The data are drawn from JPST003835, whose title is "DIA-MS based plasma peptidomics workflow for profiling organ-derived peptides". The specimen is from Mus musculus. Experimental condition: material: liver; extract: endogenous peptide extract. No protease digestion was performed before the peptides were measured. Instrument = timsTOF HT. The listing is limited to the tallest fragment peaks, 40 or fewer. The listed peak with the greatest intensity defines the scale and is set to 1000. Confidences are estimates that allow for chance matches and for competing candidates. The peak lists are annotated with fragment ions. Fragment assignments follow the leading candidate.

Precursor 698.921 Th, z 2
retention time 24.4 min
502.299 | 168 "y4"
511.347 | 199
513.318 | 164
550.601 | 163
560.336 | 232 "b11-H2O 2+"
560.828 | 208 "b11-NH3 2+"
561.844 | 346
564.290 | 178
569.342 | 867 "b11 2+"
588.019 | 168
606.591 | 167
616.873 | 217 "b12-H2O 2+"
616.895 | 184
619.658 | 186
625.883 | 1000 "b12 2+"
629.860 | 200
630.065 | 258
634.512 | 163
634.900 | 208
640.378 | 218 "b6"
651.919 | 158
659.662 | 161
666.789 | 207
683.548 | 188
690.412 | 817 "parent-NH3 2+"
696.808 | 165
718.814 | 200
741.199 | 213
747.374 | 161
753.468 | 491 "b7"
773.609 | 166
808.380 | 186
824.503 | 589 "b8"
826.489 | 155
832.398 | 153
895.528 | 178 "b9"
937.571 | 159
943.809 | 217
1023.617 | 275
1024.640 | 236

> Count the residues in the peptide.
A total of 13 residues.

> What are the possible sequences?
AARLVEIAAKNLQ (confident)

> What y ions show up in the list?
y4.

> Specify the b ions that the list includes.
b6, b7, b8, b9, b11 and b12.

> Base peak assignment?
m/z 625.883 corresponds to b12 2+, i.e. the first 12 residues (AARLVEIAAKNL), charge 2+.

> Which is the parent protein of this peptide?
Peroxisomal acyl-coenzyme A oxidase 1 (Acox1, Q9R0H0), residues 491 to 503 (other genes whose proteins hold it: 1).